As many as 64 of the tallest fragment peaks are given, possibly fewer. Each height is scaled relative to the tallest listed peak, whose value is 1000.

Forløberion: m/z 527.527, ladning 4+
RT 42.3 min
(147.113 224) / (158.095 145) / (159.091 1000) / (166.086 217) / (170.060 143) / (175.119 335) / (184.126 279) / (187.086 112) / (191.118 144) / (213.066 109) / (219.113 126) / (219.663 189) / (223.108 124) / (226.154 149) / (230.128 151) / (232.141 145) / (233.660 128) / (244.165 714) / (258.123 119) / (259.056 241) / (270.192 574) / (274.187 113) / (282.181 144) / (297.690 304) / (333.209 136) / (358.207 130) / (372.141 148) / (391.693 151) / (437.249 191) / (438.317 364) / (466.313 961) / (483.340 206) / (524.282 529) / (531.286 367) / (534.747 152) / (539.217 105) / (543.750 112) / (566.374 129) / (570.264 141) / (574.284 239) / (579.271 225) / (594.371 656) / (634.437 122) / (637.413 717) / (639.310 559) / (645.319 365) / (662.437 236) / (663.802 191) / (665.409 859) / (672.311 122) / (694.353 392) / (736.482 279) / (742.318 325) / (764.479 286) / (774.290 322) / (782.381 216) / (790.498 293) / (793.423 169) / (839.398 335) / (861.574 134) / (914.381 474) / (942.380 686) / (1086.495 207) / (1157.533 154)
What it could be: {"RIPVQAVWAGW(+3.99)GHASENPK": "probable, 90%"}
Elemental formula: C95H143N29O26
Calculated mass: 2106.0759 Da
Cleavages seen: 15 of 18
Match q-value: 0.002
Stretches of unproven order: R1-I2, G10-W11, S15-E16
Peak assignments: 159.091 is imm(W); 466.313 is b4; 665.409 is b6; 637.413 is a6; 244.165 is y2; 594.371 is b5; 270.192 is b2; 645.319 is y6; 438.317 is a4; 839.398 is y8; 175.119 is b3-H2O++; 297.690 is b5++; 764.479 is b7; 736.482 is a7; 184.126 is b3++; 574.284 is y5; 579.271 is y11++; 147.113 is y1; 782.381 is y7; 1086.495 is y10; 663.802 is y12-NH3++; 1157.533 is y11; 534.747 is y10-H2O++; 391.693 is y7++; 230.128 is internal WA-CO; 226.154 is y2-H2O; 570.264 is y11-H2O++; 333.209 is b6++; 358.207 is y3; 566.374 is a5; 233.660 is b4++; 672.311 is y12++; 258.123 is internal WA; 543.750 is y10++

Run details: The sample derives from Homo sapiens. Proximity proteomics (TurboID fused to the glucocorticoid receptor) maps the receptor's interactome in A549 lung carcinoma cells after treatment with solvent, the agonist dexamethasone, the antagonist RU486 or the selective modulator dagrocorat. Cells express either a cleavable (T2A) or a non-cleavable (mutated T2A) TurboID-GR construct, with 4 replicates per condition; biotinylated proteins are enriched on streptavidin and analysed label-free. Conditions of this sample: strain: A549; material: cells; extract: streptavidin pull-down of biotinylated proteins. Proteins were digested with trypsin. The instrument was Q Exactive HF, and the fragmentation method was HCD.